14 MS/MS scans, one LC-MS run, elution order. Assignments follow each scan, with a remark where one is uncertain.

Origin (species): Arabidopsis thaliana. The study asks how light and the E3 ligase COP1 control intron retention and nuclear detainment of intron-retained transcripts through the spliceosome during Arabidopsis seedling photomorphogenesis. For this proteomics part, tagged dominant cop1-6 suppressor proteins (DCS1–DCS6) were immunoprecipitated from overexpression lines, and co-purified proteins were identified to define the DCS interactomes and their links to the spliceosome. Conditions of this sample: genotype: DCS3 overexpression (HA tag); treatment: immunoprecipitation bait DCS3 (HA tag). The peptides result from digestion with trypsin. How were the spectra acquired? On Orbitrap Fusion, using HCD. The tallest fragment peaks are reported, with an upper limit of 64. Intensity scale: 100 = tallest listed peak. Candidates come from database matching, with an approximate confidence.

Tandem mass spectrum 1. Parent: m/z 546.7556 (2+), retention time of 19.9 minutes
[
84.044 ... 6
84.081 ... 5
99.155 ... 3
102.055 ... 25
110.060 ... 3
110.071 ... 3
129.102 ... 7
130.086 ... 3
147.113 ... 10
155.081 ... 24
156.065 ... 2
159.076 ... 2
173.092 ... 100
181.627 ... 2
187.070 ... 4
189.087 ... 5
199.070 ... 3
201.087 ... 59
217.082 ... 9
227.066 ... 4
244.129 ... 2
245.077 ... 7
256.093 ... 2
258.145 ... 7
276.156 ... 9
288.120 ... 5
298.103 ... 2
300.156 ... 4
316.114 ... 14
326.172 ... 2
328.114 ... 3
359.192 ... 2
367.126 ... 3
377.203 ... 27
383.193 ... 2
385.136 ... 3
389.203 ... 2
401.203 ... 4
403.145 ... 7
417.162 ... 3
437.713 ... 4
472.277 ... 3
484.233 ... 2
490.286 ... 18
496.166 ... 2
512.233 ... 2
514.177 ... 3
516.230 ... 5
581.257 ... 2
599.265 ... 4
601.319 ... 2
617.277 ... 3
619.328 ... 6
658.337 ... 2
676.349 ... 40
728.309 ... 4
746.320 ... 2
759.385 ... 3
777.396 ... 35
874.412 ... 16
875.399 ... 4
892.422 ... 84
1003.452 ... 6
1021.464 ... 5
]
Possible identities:
#1 AEDTGELTEK	99%
Theoretical neutral mass: 1091.4982 Da
Share of listed intensity explained: 87%
Measured neutral mass: 1091.497 Da
Order not shown by the fragments: none
Explained peaks: 147.113 [y1]; 276.156 [y2]; 377.203 [y3]; 490.286 [y4]; 619.328 [y5]; 676.349 [y6]; 777.396 [y7]; 389.203 [y7++]; 892.422 [y8]; 1021.464 [y9]; 201.087 [b2]; 316.114 [b3]; 417.162 [b4]; 129.102 [y1-H2O]; 130.086 [y1-NH3]; 258.145 [y2-H2O]; 359.192 [y3-H2O]; 472.277 [y4-H2O]; 601.319 [y5-H2O]; 658.337 [y6-H2O]; 759.385 [y7-H2O]; 874.412 [y8-H2O]; 875.399 [y8-NH3]; 437.713 [y8-H2O++]; 1003.452 [y9-H2O]; 298.103 [b3-H2O]; 173.092 [a2]; 288.120 [a3]; 159.076 [internal-TG]; 187.070 [internal-GE]; 189.087 [internal-DT-CO]; 199.070 [internal-DT-H2O]; 217.082 [internal-DT]; 227.066 [internal-ED-H2O]; 245.077 [internal-ED]; 300.156 [internal-GEL]; 401.203 [internal-TGEL]; 403.145 [internal-EDTG]; 84.044 [immonium E-H2O]; 84.081 [immonium K-NH3]; 102.055 [immonium E]

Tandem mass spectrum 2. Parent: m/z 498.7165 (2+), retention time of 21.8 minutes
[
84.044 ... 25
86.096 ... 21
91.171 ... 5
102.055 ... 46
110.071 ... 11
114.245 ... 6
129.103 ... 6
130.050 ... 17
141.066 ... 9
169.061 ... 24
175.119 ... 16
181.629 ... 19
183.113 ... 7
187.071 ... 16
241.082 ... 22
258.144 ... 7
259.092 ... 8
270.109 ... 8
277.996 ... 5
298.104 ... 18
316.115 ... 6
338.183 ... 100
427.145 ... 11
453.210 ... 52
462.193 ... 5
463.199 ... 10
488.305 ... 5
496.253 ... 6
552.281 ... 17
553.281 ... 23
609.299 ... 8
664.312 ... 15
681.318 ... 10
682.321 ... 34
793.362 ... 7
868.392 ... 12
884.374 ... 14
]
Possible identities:
#1 EGEEVDYR	99%
Theoretical neutral mass: 995.4196 Da
Share of listed intensity explained: 59%
Measured neutral mass: 995.418 Da
Order not shown by the fragments: E1-G2
Explained peaks: 175.119 [y1]; 338.183 [y2]; 453.210 [y3]; 552.281 [y4]; 681.318 [y5]; 187.071 [b2]; 316.115 [b3]; 169.061 [b2-H2O]; 298.104 [b3-H2O]; 427.145 [b4-H2O]; 102.055 [a1]; 241.082 [internal-EE-H2O]; 259.092 [internal-EE]; 84.044 [immonium E-H2O]

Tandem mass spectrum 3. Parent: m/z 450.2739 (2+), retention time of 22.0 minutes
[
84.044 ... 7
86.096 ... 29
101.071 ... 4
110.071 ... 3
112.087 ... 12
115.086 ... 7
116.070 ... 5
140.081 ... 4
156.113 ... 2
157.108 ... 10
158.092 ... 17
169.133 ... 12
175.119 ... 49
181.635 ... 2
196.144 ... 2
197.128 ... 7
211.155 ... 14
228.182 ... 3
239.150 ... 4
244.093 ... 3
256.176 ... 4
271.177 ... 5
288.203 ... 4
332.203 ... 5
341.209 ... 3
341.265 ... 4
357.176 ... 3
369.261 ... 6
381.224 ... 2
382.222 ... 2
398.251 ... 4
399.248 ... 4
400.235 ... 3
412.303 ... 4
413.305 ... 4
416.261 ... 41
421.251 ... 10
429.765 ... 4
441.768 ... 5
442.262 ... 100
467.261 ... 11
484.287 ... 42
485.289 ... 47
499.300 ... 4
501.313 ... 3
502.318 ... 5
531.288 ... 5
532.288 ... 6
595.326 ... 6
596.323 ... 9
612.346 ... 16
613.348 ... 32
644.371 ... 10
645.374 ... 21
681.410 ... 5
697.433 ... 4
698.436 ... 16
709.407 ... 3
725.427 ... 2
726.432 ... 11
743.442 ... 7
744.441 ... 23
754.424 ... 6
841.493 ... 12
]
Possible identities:
#1 RVIDQIR	98%
Theoretical neutral mass: 898.5348 Da
Share of listed intensity explained: 42%
Measured neutral mass: 898.533 Da
Order not shown by the fragments: none
Explained peaks: 175.119 [y1]; 288.203 [y2]; 416.261 [y3]; 531.288 [y4]; 644.371 [y5]; 743.442 [y6]; 256.176 [b2]; 369.261 [b3]; 484.287 [b4]; 612.346 [b5]; 725.427 [b6]; 157.108 [y1-H2O]; 158.092 [y1-NH3]; 271.177 [y2-NH3]; 398.251 [y3-H2O]; 239.150 [b2-NH3]; 467.261 [b4-NH3]; 228.182 [a2]; 341.265 [a3]; 697.433 [a6]; 357.176 [internal-IDQ]; 84.044 [immonium Q-NH3]; 86.096 [immonium L/I]; 101.071 [immonium Q]; 112.087 [immonium R-NH3]

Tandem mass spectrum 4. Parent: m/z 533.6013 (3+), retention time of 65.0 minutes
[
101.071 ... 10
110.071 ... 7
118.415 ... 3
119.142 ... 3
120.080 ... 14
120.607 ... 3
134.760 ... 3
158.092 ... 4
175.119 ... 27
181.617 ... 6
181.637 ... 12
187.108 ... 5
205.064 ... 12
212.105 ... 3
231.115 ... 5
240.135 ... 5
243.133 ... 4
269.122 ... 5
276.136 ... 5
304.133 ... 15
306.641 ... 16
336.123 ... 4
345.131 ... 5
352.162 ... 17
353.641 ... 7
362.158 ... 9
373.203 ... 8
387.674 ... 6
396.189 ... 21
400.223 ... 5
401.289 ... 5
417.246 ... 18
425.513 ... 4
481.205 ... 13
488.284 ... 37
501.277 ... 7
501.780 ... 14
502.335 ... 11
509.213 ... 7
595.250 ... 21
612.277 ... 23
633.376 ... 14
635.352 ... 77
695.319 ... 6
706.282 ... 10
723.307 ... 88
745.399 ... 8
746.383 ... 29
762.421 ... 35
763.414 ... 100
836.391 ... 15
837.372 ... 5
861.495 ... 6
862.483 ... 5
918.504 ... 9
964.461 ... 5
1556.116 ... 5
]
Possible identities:
#1 DVHENQIQFALER	99%
Theoretical neutral mass: 1597.7849 Da
Share of listed intensity explained: 66%
Measured neutral mass: 1597.782 Da
Order not shown by the fragments: D1-H3, L11-E12
Explained peaks: 175.119 [y1]; 417.246 [y3]; 488.284 [y4]; 635.352 [y5]; 763.414 [y6]; 352.162 [b3]; 481.205 [b4]; 595.250 [b5]; 723.307 [b6]; 362.158 [b6++]; 836.391 [b7]; 158.092 [y1-NH3]; 400.223 [y3-NH3]; 745.399 [y6-H2O]; 746.383 [y6-NH3]; 373.203 [y6-H2O++]; 706.282 [b6-NH3]; 353.641 [b6-NH3++]; 187.108 [a2]; 243.133 [internal-LE]; 276.136 [internal-QF]; 509.213 [internal-HENQ]; 101.071 [immonium Q]; 110.071 [immonium H]; 120.080 [immonium F]

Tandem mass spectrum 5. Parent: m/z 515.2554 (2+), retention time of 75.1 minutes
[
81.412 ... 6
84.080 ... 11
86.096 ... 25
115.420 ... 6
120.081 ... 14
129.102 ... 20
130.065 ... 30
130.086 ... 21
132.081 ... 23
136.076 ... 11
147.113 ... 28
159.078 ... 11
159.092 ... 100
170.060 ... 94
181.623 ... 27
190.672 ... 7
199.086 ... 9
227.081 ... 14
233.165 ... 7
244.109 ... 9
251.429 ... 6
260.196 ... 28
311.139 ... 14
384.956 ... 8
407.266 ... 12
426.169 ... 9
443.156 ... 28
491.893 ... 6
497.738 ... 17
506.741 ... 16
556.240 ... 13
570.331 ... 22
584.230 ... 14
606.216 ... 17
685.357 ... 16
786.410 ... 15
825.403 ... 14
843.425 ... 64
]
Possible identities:
#1 WGTDYFIK	50%
#2 WGTDYFLK	50%
Measured neutral mass: 1028.496 Da
Explained peaks for the leading candidate: 147.113 [y1]; 260.196 [y2]; 407.266 [y3]; 570.331 [y4]; 685.357 [y5]; 786.410 [y6]; 843.425 [y7]; 244.109 [b2]; 129.102 [y1-H2O]; 130.086 [y1-NH3]; 506.741 [precursor-NH3++]; 159.078 [internal-GT]; 311.139 [internal-YF]; 426.169 [internal-DYF]; 84.080 [immonium K-NH3]; 86.096 [immonium L/I]; 120.081 [immonium F]; 136.076 [immonium Y]; 159.092 [immonium W]

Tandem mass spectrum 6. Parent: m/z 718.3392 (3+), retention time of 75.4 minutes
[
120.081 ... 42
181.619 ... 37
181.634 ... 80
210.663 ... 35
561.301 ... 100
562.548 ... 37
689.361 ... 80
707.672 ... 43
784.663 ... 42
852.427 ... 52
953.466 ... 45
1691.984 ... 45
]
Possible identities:
#1 SPVQQHDFNFTYQLESGR	60%
Measured neutral mass: 2151.996 Da
Explained peaks: 561.301 [y5]; 689.361 [y6]; 852.427 [y7]; 953.466 [y8]; 120.081 [immonium F]

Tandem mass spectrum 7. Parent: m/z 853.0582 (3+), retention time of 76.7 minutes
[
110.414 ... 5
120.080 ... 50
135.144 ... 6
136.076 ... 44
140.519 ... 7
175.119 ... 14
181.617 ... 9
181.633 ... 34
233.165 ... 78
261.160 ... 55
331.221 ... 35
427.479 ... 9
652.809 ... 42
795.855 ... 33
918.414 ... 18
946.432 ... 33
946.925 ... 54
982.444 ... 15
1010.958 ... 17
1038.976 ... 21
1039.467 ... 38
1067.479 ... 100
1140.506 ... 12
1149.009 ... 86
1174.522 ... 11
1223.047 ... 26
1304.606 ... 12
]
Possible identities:
#1 LFYGGGAGMIGNDNFGSGNPNADRR	90%
Theoretical neutral mass: 2556.1564 Da
Share of listed intensity explained: 71%
From protein: Regulator of nonsense transcripts 1 homolog (UPF1, Q9FJR0)
Measured neutral mass: 2556.153 Da
Order not shown by the fragments: L1-F2, G5-A7, G8-I10, G11-D13, N14-D23
Explained peaks: 175.119 [y1]; 331.221 [y2]; 1304.606 [y12]; 652.809 [y12++]; 795.855 [y15++]; 946.432 [y18++]; 1038.976 [y21++]; 1067.479 [y22++]; 1149.009 [y23++]; 261.160 [b2]; 1140.506 [y23-NH3++]; 233.165 [a2]; 120.080 [immonium F]; 136.076 [immonium Y]

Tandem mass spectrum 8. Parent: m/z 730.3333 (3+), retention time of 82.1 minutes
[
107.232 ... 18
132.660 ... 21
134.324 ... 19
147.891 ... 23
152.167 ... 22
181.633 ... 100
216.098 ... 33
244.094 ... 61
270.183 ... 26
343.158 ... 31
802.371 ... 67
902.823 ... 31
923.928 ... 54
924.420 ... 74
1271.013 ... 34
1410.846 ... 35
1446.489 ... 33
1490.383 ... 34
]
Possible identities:
#1 NEVGWFDEDEHNSSLIAAR	60%
Measured neutral mass: 2187.978 Da
Explained peaks: 802.371 [y14++]; 923.928 [y16++]; 244.094 [b2]; 343.158 [b3]; 216.098 [a2]

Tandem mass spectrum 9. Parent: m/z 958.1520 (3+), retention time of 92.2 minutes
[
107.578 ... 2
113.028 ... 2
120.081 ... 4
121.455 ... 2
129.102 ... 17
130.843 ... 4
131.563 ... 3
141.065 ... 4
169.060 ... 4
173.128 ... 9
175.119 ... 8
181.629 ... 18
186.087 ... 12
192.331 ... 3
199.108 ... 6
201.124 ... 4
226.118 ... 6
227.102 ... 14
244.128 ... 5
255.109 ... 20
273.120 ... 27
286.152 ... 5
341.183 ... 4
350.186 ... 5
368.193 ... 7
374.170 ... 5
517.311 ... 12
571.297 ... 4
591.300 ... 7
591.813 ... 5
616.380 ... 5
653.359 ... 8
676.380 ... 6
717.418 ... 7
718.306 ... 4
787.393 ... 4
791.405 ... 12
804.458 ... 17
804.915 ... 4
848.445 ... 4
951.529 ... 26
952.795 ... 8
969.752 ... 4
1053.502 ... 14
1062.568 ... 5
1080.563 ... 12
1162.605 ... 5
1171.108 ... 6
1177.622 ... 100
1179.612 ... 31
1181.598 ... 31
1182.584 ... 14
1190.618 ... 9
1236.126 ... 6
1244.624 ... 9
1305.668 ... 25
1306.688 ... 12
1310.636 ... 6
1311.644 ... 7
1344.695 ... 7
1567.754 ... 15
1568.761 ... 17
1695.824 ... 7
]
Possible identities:
#1 ANSIEPPRLPDDFDKPEFSTVTIQR	99%
Theoretical neutral mass: 2871.4403 Da
Share of listed intensity explained: 66%
Measured neutral mass: 2871.434 Da
Order not shown by the fragments: A1-N2, I4-E5, P6-D11, F13-D14, T22-Q24
Explained peaks: 175.119 [y1]; 517.311 [y4]; 616.380 [y5]; 717.418 [y6]; 804.458 [y7]; 951.529 [y8]; 1080.563 [y9]; 1177.622 [y10]; 653.359 [y11++]; 1179.612 [y20++]; 186.087 [b2]; 273.120 [b3]; 1190.618 [b11]; 1305.668 [b12]; 1567.754 [b14]; 1695.824 [b15]; 286.152 [y2-NH3]; 1062.568 [y9-H2O]; 1171.108 [y20-NH3++]; 169.060 [b2-NH3]; 255.109 [b3-H2O]; 368.193 [b4-H2O]; 173.128 [internal-SI-CO]; 199.108 [internal-EP-CO]; 201.124 [internal-SI]; 227.102 [internal-EP]; 244.128 [internal-DK]; 341.183 [internal-DKP]; 374.170 [internal-PEF]; 676.380 [internal-PPRLPD]; 718.306 [internal-PDDFDK]; 120.081 [immonium F]; 1568.761 [b14 isotope]

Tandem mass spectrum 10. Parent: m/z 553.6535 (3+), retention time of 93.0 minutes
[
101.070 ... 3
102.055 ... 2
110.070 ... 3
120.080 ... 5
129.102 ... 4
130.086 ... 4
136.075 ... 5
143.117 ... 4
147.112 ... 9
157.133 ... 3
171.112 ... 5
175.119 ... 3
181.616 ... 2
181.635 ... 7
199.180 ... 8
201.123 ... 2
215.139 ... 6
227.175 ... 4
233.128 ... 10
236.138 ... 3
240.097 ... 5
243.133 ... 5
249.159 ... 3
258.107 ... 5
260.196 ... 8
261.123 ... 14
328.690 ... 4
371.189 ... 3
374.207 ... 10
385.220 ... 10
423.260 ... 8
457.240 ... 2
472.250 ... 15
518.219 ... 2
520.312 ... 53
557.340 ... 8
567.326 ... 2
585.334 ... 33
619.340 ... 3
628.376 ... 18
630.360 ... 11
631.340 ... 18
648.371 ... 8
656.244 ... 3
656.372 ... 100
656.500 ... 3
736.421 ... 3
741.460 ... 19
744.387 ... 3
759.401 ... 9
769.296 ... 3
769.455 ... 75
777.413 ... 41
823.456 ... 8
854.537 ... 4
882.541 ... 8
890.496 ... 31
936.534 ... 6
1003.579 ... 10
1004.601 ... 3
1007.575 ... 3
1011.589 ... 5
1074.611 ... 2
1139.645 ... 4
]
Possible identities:
#1 RLDSLALLEQPYIK	99%
Theoretical neutral mass: 1657.9403 Da
Share of listed intensity explained: 86%
Measured neutral mass: 1657.939 Da
Order not shown by the fragments: R1-D3
Explained peaks: 147.112 [y1]; 260.196 [y2]; 423.260 [y3]; 520.312 [y4]; 648.371 [y5]; 777.413 [y6]; 890.496 [y7]; 1003.579 [y8]; 1074.611 [y9]; 385.220 [b3]; 472.250 [b4]; 585.334 [b5]; 656.372 [b6]; 328.690 [b6++]; 769.455 [b7]; 882.541 [b8]; 1011.589 [b9]; 1139.645 [b10]; 129.102 [y1-H2O]; 130.086 [y1-NH3]; 631.340 [y5-NH3]; 759.401 [y6-H2O]; 567.326 [b5-H2O]; 557.340 [a5]; 628.376 [a6]; 741.460 [a7]; 199.180 [internal-LL-CO]; 201.123 [internal-SL]; 215.139 [internal-LE-CO]; 227.175 [internal-LL]; 233.128 [internal-PY-CO]; 240.097 [internal-EQ-H2O]; 243.133 [internal-LE]; 258.107 [internal-EQ]; 261.123 [internal-PY]; 371.189 [internal-LEQ]; 374.207 [internal-PYI]; 101.070 [immonium Q]; 102.055 [immonium E]; 136.075 [immonium Y]

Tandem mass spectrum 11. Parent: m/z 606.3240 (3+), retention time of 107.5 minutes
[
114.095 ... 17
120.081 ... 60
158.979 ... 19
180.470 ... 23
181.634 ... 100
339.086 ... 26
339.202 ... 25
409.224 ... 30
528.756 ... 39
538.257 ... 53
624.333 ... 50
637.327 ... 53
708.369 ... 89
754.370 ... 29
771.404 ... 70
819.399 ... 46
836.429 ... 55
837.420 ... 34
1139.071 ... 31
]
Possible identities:
#1 VPAENLFPLQAVEFSR	90%
Theoretical neutral mass: 1815.9519 Da
Share of listed intensity explained: 66%
Measured neutral mass: 1815.950 Da
Order not shown by the fragments: V1-L6, P8-L9, F14-R16
Explained peaks: 409.224 [y3]; 538.257 [y4]; 637.327 [y5]; 708.369 [y6]; 836.429 [y7]; 624.333 [b6]; 771.404 [b7]; 819.399 [y7-NH3]; 754.370 [b7-NH3]; 339.202 [internal-PLQ]; 120.081 [immonium F]

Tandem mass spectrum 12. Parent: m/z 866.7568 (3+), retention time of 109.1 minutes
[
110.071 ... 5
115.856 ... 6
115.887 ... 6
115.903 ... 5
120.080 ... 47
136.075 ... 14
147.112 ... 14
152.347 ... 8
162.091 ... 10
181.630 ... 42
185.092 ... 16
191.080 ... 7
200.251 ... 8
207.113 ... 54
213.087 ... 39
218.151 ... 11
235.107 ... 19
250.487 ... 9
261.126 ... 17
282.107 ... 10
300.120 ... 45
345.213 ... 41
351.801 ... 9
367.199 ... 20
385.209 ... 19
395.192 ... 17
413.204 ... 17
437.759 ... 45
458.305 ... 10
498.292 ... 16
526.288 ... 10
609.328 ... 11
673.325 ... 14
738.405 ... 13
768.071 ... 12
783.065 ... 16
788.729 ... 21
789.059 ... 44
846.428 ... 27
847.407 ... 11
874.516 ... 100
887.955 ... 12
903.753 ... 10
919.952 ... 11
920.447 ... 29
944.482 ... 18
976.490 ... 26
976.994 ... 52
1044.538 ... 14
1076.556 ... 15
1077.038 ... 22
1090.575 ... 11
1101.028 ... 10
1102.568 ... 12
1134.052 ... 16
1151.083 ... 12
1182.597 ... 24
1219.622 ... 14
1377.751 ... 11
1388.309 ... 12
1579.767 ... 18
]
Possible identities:
#1 FSPDSILM[Oxidation]LTEEETDPYRIPTK	99%
Theoretical neutral mass: 2597.2571 Da
Share of listed intensity explained: 65%
Measured neutral mass: 2597.249 Da
Order not shown by the fragments: F1-S2, S5-I6, L9-E12, T14-D15, P16-R18, P20-T21
Explained peaks: 147.112 [y1]; 345.213 [y3]; 458.305 [y4]; 874.516 [y7]; 437.759 [y7++]; 1090.575 [y9]; 1219.622 [y10]; 846.428 [y14++]; 919.952 [y15++]; 976.490 [y16++]; 1076.556 [y18++]; 1134.052 [y19++]; 1182.597 [y20++]; 788.729 [y20+++]; 235.107 [b2]; 944.482 [y16-CH4SO++]; 207.113 [a2]; 185.092 [internal-SP]; 213.087 [internal-PD]; 261.126 [internal-LM[Oxidation]]; 282.107 [internal-SPD-H2O]; 300.120 [internal-SPD]; 413.204 [internal-PDSI]; 526.288 [internal-PDSIL]; 673.325 [internal-PDSILM[Oxidation]]; 120.080 [immonium F]; 136.075 [immonium Y]; 789.059 [y20+++ isotope]; 976.994 [y16++ isotope]

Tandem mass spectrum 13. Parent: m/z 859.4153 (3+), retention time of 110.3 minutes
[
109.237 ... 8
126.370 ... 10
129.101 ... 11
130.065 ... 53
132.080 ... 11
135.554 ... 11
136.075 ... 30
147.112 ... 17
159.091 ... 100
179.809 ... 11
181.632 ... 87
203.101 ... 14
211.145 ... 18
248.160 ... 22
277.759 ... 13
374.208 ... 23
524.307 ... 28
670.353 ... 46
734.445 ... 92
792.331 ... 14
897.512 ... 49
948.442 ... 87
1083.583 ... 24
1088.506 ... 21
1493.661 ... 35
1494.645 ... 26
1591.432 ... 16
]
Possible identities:
#1 RVEVADYDWTEEWYPLYLTK	90%
Theoretical neutral mass: 2575.2271 Da
Share of listed intensity explained: 66%
Measured neutral mass: 2575.224 Da
Order not shown by the fragments: R1-D6, Y7-D8, W9-E12, P15-L16, Y17-L18
Explained peaks: 147.112 [y1]; 248.160 [y2]; 524.307 [y4]; 734.445 [y6]; 897.512 [y7]; 1083.583 [y8]; 670.353 [b6]; 948.442 [b8]; 1493.661 [b12]; 129.101 [y1-H2O]; 211.145 [internal-PL]; 374.208 [internal-YPL]; 136.075 [immonium Y]; 159.091 [immonium W]

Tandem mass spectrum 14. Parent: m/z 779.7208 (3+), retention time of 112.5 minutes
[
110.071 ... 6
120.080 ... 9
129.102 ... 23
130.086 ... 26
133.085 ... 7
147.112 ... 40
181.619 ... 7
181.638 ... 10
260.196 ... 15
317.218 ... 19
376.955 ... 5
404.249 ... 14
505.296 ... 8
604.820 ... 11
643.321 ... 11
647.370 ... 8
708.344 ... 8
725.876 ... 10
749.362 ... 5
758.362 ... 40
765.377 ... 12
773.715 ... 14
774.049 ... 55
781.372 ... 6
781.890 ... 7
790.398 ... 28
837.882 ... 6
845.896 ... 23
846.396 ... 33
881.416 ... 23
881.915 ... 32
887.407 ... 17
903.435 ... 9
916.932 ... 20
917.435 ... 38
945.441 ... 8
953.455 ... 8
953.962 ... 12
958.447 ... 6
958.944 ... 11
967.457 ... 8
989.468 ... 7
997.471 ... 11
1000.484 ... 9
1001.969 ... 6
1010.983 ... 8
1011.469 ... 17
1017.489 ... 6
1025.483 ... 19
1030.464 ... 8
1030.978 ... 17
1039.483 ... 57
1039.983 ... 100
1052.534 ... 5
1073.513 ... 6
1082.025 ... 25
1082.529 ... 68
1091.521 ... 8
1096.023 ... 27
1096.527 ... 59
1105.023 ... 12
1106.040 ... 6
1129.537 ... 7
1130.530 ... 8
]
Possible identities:
#1 RQNMLDEIEREFEAATSGLK	99%
Theoretical neutral mass: 2336.1431 Da
Share of listed intensity explained: 82%
Measured neutral mass: 2336.141 Da
Order not shown by the fragments: R1-D6, E11-F12
Explained peaks: 147.112 [y1]; 260.196 [y2]; 317.218 [y3]; 404.249 [y4]; 505.296 [y5]; 647.370 [y7]; 1052.534 [y10]; 604.820 [y11++]; 725.876 [y13++]; 790.398 [y14++]; 758.362 [b6]; 887.407 [b7]; 1000.484 [b8]; 1129.537 [b9]; 643.321 [b10++]; 781.372 [b12++]; 845.896 [b13++]; 881.416 [b14++]; 916.932 [b15++]; 967.457 [b16++]; 1010.983 [b17++]; 1039.483 [b18++]; 1096.023 [b19++]; 129.102 [y1-H2O]; 130.086 [y1-NH3]; 781.890 [y14-NH3++]; 1082.025 [y19-H2O++]; 1082.529 [y19-NH3++]; 958.447 [b16-H2O++]; 958.944 [b16-NH3++]; 1001.969 [b17-H2O++]; 1030.464 [b18-H2O++]; 1030.978 [b18-NH3++]; 773.715 [precursor-H2O+++]; 774.049 [precursor-NH3+++]; 120.080 [immonium F]; 846.396 [b13++ isotope]; 881.915 [b14++ isotope]; 917.435 [b15++ isotope]; 1039.983 [b18++ isotope]; 1096.527 [b19++ isotope]